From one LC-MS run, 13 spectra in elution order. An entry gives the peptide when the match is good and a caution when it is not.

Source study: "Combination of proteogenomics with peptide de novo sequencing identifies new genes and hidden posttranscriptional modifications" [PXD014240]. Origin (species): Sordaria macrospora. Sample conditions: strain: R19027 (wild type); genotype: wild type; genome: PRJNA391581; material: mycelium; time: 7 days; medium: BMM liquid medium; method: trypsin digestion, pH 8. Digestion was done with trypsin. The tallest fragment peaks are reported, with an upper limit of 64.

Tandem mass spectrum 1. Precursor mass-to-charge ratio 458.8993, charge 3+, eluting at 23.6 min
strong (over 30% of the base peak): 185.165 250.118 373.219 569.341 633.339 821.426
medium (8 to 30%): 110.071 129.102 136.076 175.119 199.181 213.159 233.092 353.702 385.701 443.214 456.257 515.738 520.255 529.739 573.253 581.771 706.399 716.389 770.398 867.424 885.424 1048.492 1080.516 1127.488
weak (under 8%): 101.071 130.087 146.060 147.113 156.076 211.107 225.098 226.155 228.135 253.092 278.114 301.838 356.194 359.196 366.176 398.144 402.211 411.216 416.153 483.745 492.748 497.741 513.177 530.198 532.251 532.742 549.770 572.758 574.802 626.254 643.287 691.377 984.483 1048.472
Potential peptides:
1. VINYN(+0.98)HLM(+15.99)PTR: 99%
Error: -0.1 ppm | Protein's organism: Sordaria macrospora | Measured neutral mass: 1373.676 Da
Fragment annotation: a2 = 185.17, internal NY-CO = 250.12, y3 = 373.22, y5 = 633.34, y7-CH4SO = 821.43, y5-CH4SO = 569.34, y7 = 885.42, imm(Y) = 136.08, y8 = 1048.49, y6++ = 385.70, y4 = 520.26, b2 = 213.16, y4-CH4SO = 456.26, y6-CH4SO = 706.40, y7++ = 443.21, y1 = 175.12, y9++ = 581.77, y6 = 770.40, imm(H) = 110.07, y6-CH4SO++ = 353.70, y9-NH3++ = 573.25, y8-H2O++ = 515.74, y9-CH4SO++ = 549.77, internal IN = 228.14, internal N(+0.98)H-CO = 225.10, internal NYN(+0.98)H = 530.20, y7-CH4SO++ = 411.22, y9-H2O++ = 572.76, internal N(+0.98)H = 253.09, y3-NH3 = 356.19, internal NY = 278.11, y8-CH4SO = 984.48, internal YN(+0.98)H = 416.15, internal N(+0.98)HL = 366.18

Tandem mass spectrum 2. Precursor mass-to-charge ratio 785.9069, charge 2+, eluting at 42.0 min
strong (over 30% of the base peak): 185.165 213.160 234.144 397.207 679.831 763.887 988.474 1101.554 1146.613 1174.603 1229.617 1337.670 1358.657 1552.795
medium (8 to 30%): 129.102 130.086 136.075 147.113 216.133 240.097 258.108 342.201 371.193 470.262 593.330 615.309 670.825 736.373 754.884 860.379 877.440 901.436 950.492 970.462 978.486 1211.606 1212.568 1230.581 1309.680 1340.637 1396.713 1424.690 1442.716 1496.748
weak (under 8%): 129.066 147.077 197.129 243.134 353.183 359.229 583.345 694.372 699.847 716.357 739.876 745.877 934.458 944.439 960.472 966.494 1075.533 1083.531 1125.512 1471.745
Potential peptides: no reliable match
Measured neutral mass: 1569.799 Da

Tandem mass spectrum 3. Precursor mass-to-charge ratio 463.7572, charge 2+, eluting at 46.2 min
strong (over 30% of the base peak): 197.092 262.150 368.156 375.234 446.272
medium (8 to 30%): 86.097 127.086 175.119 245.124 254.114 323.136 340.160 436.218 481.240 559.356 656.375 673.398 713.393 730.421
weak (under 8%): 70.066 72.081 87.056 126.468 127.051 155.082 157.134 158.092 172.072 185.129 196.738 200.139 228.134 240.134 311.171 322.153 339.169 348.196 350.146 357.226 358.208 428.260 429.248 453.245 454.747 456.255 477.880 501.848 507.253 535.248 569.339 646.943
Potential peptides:
1. VN(-17.03)GNLALSR: 75%
Measured neutral mass: 925.500 Da
Fragment annotation: y4 = 446.27, b2 = 197.09, y3 = 375.23, b4 = 368.16, y2 = 262.15, y5 = 559.36, b3 = 254.11, b5 = 481.24, y7-NH3 = 713.39, y1 = 175.12, y6 = 673.40, imm(L/I) = 86.10, a4 = 340.16, y7 = 730.42, y2-NH3 = 245.12, y6-NH3 = 656.38, internal GN = 172.07, internal NL-CO = 200.14, imm(N) = 87.06, a5 = 453.25, internal LA-CO = 157.13, b6-NH3 = 535.25, y3-NH3 = 358.21, imm(V) = 72.08, y1-NH3 = 158.09, y3-H2O = 357.23, b4-H2O = 350.15, y4-H2O = 428.26, internal NL = 228.13, internal LA = 185.13, y4-NH3 = 429.25, precursor-H2O++ = 454.75

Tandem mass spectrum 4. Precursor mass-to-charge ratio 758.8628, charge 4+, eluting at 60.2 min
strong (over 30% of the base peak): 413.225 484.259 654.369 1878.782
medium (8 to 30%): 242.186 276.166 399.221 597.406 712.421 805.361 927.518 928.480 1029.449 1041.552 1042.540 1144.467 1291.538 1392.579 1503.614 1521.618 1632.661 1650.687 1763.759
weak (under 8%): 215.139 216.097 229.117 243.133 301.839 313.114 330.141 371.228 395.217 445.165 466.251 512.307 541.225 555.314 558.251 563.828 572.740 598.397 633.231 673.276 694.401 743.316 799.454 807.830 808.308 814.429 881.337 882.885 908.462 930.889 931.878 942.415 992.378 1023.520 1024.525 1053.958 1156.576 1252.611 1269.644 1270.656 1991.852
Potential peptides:
1. LKELIDSQNLDLEETFDSHC(+47.98)GIAHTR: 90%
Error: +0.9 ppm | Protein's organism: Sordaria macrospora | Measured neutral mass: 3031.422 Da
Fragment annotation: y4 = 484.26, y16 = 1878.78, y3 = 413.23, y6 = 654.37, y2 = 276.17, y9 = 1029.45, y14 = 1650.69, y15 = 1763.76, b9 = 1041.55, y12 = 1392.58, y7 = 805.36, y13 = 1521.62, y14-H2O = 1632.66, y13-H2O = 1503.61, b5 = 597.41, y10 = 1144.47, b8 = 927.52, y11 = 1291.54, b2 = 242.19, b6 = 712.42, b11 13C = 1270.66, internal ID = 229.12, y17 = 1991.85, b3 = 371.23, internal EL = 243.13, y10++ = 572.74, b11 = 1269.64, b9-NH3 = 1024.53, internal EL-CO = 215.14, y4-H2O = 466.25, y8 = 942.42, y16-H2O++ = 930.89, internal DSQN = 445.17, b7 = 799.45, internal SQN = 330.14, y3-H2O = 395.22, internal SQ = 216.10, b6-H2O = 694.40

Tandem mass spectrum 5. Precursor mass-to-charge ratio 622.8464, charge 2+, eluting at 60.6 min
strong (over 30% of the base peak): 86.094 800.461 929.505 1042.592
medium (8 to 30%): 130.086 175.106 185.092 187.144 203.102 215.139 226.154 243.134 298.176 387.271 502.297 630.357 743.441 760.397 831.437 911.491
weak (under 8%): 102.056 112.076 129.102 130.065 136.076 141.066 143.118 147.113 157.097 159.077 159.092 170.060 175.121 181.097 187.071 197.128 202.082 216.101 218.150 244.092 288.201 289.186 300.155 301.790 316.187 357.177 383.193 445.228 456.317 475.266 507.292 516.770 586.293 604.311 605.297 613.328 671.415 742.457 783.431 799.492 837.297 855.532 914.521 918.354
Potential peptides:
1. TTLEGLQDVLR: 99%
Error: +0.8 ppm | Protein's organism: Sordaria macrospora | Measured neutral mass: 1243.678 Da | Cleavage: one end was not made by the enzyme
Fragment annotation: y7 = 800.46, y8 = 929.51, y9 = 1042.59, y5 = 630.36, b3-H2O = 298.18, b2 = 203.10, b2-H2O = 185.09, a2 = 175.11, internal TL = 215.14, y3 = 387.27, internal LE = 243.13, y6 = 743.44, y4 = 502.30, y8-H2O = 911.49, internal TL-CO = 187.14, y2 = 288.20, internal LEG = 300.16, y1 = 175.12, y5-NH3 = 613.33, internal EG-CO = 159.08, imm(E) = 102.06, y7-NH3 = 783.43, b4 = 445.23, b3 = 316.19, internal QD = 244.09, internal TL-H2O = 197.13, internal LQD = 357.18, internal EG = 187.07

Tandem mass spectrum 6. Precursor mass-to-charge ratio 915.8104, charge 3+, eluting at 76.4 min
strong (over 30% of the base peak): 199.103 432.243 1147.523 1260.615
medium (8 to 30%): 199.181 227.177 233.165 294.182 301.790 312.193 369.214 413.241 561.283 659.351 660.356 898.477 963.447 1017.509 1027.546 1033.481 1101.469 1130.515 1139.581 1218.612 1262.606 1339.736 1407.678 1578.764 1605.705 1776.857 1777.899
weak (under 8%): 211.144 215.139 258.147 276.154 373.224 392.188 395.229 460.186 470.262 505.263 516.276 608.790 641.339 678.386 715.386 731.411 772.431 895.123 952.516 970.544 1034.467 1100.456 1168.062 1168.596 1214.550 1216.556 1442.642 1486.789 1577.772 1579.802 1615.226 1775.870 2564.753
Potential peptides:
1. TPITGPFKQPTGLFINN(-17.03)EFVEGVEK: 65%
2. TPITGPFKQPTGLFIN(-17.03)NEFVEGVEK: 5%
Measured neutral mass: 2744.409 Da
Fragment annotation (top candidate): y10 = 1147.52, y11 = 1260.62, y4 = 432.24, y12 = 1407.68, b3 = 312.19, y6 = 660.36, y5 = 561.28, b4 = 413.24, y9 = 1033.48, y10-NH3 = 1130.52, internal PITG = 369.21, b3-H2O = 294.18, b4-H2O = 395.23, y2-H2O = 258.15, internal PI = 211.14, y2 = 276.15, b5 = 470.26, y16 = 1775.87, y14 = 1577.77, internal PFK = 373.22, b9-H2O = 952.52, b9 = 970.54, internal IT = 215.14

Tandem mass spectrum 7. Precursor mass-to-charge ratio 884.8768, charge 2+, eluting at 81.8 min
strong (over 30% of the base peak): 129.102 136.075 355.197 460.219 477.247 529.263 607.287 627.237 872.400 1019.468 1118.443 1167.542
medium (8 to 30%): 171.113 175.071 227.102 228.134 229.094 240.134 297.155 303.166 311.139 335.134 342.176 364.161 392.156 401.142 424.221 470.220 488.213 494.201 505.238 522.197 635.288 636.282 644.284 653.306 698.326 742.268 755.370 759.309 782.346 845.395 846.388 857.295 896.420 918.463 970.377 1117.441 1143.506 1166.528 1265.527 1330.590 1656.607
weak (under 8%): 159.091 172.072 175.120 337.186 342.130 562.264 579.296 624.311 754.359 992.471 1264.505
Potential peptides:
1. LGGNYFFLDDPEKS(+79.97)S: 55%
2. LGGNYFFLDDPEKSS(+79.97): 40%
Protein's organism: Sordaria macrospora | Measured neutral mass: 1767.739 Da
Fragment annotation (top candidate): y5 = 627.24, internal PEK = 355.20, y5-H3PO4 = 529.26, imm(Y) = 136.08, y9-H3PO4 = 1019.47, y8-H3PO4 = 872.40, a5 = 477.25, b2 = 171.11, internal PE = 227.10, b4 = 342.18, b5 = 505.24, b5-NH3 = 488.21, y3 = 401.14, y8 = 970.38, y3-H3PO4 = 303.17, b6-NH3 = 635.29, y2-H3PO4 = 175.07, b7-NH3 = 782.35, y6 = 742.27, internal GGNY = 392.16, y10-H3PO4 = 1166.53, internal GGN = 229.09, y7 = 857.30, y7-H3PO4 = 759.31, internal DPEK = 470.22, internal PEKS(+79.97) = 522.20, b3 = 228.13, y6-H3PO4 = 644.28, y9 = 1117.44, internal GNY = 335.13, internal YF = 311.14, internal DPE = 342.13, y10 = 1264.51, internal PEK-H2O = 337.19, internal GN = 172.07

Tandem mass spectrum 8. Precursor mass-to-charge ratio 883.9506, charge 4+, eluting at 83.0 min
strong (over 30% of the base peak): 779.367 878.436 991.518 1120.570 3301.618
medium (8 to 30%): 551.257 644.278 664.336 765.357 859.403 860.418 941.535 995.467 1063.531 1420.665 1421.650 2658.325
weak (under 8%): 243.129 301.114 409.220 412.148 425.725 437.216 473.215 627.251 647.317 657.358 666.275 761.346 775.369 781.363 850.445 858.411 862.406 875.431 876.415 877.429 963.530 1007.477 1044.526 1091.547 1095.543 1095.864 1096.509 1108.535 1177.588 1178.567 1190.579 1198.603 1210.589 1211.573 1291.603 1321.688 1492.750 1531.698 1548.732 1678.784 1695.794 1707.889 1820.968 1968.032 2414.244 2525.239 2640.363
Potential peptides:
1. LGEHNIDVLEGNEQFINAAKIITHPNFNGNTL: 90%
Error: -0.4 ppm | Protein's organism: Sus scrofa | Measured neutral mass: 3531.773 Da | Cleavage: one end was not made by the enzyme
Fragment annotation: b8 = 878.44, b9 = 991.52, b7 = 779.37, b10 = 1120.57, b6 = 664.34, b5 = 551.26, b8-H2O = 860.42, b13 = 1420.67, internal PNFNGN = 644.28, y8-NH3 = 859.40, y9-H2O = 995.47, y18-NH3 = 1968.03, y8-H2O = 858.41, b24-NH3 = 2640.36, b11 = 1177.59, y16-NH3 = 1707.89, y10-H2O = 1096.51, y22-NH3++ = 1198.60, b14-NH3 = 1531.70, a8 = 850.45, y23-NH3 = 2525.24, b4 = 437.22, a9 = 963.53, internal EGN = 301.11, y17-NH3 = 1820.97, b7-H2O = 761.35, b15 = 1695.79, a4 = 409.22, y11-NH3 = 1210.59, y8 = 876.42, b12 = 1291.60, b6-NH3 = 647.32, b14 = 1548.73, internal PNFN = 473.22, b15-NH3 = 1678.78

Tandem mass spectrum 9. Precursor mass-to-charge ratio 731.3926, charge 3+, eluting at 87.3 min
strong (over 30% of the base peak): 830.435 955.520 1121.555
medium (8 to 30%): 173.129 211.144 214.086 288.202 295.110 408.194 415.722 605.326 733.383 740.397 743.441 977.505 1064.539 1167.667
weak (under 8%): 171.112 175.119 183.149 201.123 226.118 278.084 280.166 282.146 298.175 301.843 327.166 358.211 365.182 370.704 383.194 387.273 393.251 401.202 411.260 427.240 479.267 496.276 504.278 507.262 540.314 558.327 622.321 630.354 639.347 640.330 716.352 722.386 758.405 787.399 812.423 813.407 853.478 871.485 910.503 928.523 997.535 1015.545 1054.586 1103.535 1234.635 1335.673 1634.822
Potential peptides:
1. SLPLFPTTTIGSFPQTSEIR: 99%
Error: +1.6 ppm | Protein's organism: Sordaria macrospora | Measured neutral mass: 2191.156 Da | Cleavage: one end was not made by the enzyme
Fragment annotation: y7 = 830.44, y10 = 1121.56, a2 = 173.13, internal LP = 211.14, y5 = 605.33, y6 = 733.38, y8 = 977.51, y7++ = 415.72, y2 = 288.20, y9 = 1064.54, internal LP-CO = 183.15, internal PLF = 358.21, y1 = 175.12, b2 = 201.12, internal PQ = 226.12, y11 = 1234.64, b3 = 298.18, y15 = 1634.82, y7-H2O = 812.42, y4 = 504.28, b4-H2O = 393.25, b5-H2O = 540.31, b5 = 558.33, b4 = 411.26, y7-NH3 = 813.41, b3-H2O = 280.17, internal PQT = 327.17, y6-NH3 = 716.35, internal PTTT = 401.20, internal IG = 171.11

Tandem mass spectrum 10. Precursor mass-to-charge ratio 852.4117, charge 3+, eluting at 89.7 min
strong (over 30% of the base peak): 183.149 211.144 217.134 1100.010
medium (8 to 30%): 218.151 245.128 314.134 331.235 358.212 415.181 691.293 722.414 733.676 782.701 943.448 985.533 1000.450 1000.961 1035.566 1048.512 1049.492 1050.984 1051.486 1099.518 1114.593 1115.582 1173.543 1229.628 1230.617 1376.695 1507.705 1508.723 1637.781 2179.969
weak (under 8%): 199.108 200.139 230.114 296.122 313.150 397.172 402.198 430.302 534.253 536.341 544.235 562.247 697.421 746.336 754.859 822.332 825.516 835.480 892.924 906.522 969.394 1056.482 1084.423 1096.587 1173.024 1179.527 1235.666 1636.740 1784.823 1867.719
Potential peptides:
1. LPFPTDTFEMFDEC(+57.02)KD(-18.01)GLVLAK: 85%
Error: +0.3 ppm | Protein's organism: Sordaria macrospora | Measured neutral mass: 2554.213 Da
Fragment annotation: b2 = 211.14, a2 = 183.15, y19++ = 1099.52, y2 = 218.15, y12 = 1376.70, y3 = 331.24, y11 = 1229.63, y19-H2O = 2179.97, internal PTD = 314.13, b3 = 358.21, internal PTDTFE = 691.29, y9 = 985.53, b9 = 1048.51, y10 = 1114.59, y13 = 1507.71, internal PTDT = 415.18, y17++ = 1000.45, y18++ = 1050.98, y7 = 697.42, y20++ = 1173.02, y14 = 1636.74, y8 = 825.52, internal PTDTF = 562.25, y2-H2O = 200.14, b10 = 1179.53, internal PTD-H2O = 296.12, y4 = 430.30, y10-H2O = 1096.59, b16-H2O++ = 969.39

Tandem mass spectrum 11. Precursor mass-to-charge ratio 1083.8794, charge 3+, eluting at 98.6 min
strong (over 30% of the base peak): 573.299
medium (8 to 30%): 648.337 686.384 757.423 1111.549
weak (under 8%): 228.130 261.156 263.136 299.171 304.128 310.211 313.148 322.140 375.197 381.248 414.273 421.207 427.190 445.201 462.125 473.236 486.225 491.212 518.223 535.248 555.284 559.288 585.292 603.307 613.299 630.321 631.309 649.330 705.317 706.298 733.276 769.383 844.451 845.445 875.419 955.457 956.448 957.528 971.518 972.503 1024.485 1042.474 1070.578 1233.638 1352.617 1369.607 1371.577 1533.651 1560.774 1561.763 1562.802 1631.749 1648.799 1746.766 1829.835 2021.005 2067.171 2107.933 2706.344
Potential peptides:
1. ASYVNIPVIALC(+57.02)DADSPTEYVDVAIPTNNK: 90%
Error: +7.8 ppm | Protein's organism: Sordaria macrospora | Measured neutral mass: 3248.616 Da | Cleavage: one end was not made by the enzyme
Fragment annotation: y5 = 573.30, b6 = 648.34, y6 = 686.38, y7 = 757.42, b6-NH3 = 631.31, y9 = 971.52, y3 = 375.20, b3-H2O = 304.13, y5-H2O = 555.28, internal PVIA = 381.25, b6-H2O = 630.32, y11 = 1233.64, b9 = 957.53, b5 = 535.25, b3 = 322.14, y10 = 1070.58, y14 = 1560.77, b4 = 421.21, internal PTNN = 427.19, internal IPV = 310.21, internal PTN = 313.15, b8 = 844.45, internal PTEY = 491.21, b5-NH3 = 518.22, internal YV = 263.14, y2 = 261.16, internal C(+57.02)DAD = 462.13

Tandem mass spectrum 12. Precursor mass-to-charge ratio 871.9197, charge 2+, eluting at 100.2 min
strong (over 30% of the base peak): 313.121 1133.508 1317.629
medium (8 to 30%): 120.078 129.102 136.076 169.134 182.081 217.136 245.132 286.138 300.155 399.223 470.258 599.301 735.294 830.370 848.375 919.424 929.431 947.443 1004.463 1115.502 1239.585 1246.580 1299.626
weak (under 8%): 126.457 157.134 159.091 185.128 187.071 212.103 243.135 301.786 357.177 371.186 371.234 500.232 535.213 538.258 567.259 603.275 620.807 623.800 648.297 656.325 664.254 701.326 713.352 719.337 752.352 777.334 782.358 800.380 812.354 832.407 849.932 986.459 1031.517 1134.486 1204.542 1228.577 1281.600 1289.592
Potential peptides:
1. VGEIAEGGSFGELALMY: 99%
Error: +0.9 ppm | Protein's organism: Sordaria macrospora | Measured neutral mass: 1741.825 Da | Cleavage: one end was not made by the enzyme
Fragment annotation: b12 = 1133.51, y2 = 313.12, b14 = 1317.63, b13 = 1246.58, b12-H2O = 1115.50, b14-H2O = 1299.63, y1 = 182.08, b3 = 286.14, b6 = 599.30, internal LM-CO = 217.14, internal LM = 245.13, b11 = 1004.46, b10-H2O = 929.43, imm(Y) = 136.08, b4 = 399.22, a2 = 129.10, internal GEI = 300.16, b5 = 470.26, b10 = 947.44, b13-H2O = 1228.58, internal IA = 185.13, internal GE = 187.07, b9-H2O = 782.36, b9 = 800.38, b11-H2O = 986.46, b8 = 713.35, b7 = 656.33, internal EI = 243.14, internal IA-CO = 157.13

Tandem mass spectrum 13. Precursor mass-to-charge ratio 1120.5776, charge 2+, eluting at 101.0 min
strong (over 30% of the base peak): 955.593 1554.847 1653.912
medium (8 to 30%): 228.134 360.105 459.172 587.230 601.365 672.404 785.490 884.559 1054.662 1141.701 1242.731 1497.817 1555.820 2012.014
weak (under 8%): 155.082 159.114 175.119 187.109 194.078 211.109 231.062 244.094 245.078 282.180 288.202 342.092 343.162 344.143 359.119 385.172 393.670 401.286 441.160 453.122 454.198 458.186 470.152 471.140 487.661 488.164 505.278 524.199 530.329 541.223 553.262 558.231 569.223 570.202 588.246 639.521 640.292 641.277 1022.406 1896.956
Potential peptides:
1. VQDDEVGD(-18.01)GTTSVAVLAAELLR: 75%
2. VQDDEVGDGT(-18.01)TSVAVLAAELLR: 15%
Protein's organism: Sordaria macrospora | Measured neutral mass: 2239.141 Da
Fragment annotation (top candidate): y16 = 1554.85, y9 = 955.59, y17 = 1653.91, y7 = 785.49, y6 = 672.40, y11 = 1141.70, y5 = 601.37, y15 = 1497.82, y8 = 884.56, b5 = 587.23, y10 = 1054.66, internal DDE = 360.11, y12 = 1242.73, internal DDEV = 459.17, b2 = 228.13, y4 = 530.33, b5-H2O = 569.22, y3 = 401.29, internal QDDE = 488.16, y1 = 175.12, b3 = 343.16, internal QD = 244.09, b5-NH3 = 570.20, b4 = 458.19, b4-NH3 = 441.16, internal DEV = 344.14, internal SV-CO = 159.11, internal QDD = 359.12, internal DE = 245.08, internal DD = 231.06, internal DDE-H2O = 342.09, b2-NH3 = 211.11, y2 = 288.20, internal SV = 187.11